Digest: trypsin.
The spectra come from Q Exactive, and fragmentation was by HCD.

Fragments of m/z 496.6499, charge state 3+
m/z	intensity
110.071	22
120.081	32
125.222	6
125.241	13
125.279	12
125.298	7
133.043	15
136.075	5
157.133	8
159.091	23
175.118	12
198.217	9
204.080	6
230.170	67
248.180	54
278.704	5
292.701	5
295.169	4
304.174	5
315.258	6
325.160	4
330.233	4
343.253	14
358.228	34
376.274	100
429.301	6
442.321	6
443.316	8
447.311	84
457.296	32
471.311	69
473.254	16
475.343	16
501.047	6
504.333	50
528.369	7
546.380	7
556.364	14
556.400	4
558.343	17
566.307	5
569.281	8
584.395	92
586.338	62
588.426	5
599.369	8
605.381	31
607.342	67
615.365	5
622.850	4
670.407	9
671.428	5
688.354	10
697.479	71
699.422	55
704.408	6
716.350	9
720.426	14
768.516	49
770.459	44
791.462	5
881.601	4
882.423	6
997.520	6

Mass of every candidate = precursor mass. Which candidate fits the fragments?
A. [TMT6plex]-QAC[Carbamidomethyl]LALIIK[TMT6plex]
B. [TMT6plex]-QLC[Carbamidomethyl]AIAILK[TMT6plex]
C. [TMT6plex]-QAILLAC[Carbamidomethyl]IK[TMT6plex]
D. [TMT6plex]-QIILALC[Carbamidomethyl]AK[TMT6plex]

Answer: D

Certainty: 99%
Fragment assignments: C(cam) immonium at 133.04; intact tag at 230.17; y3^2 at 304.17; a1 at 330.23; b1 at 358.23; y1 at 376.27; y2-18 at 429.30; a2 at 443.32; y2 at 447.31; b2 at 471.31; a3 at 556.40; b3 at 584.40; y3 at 607.34; b4 at 697.48; y4 at 720.43; b5 at 768.52; y5 at 791.46; b6 at 881.60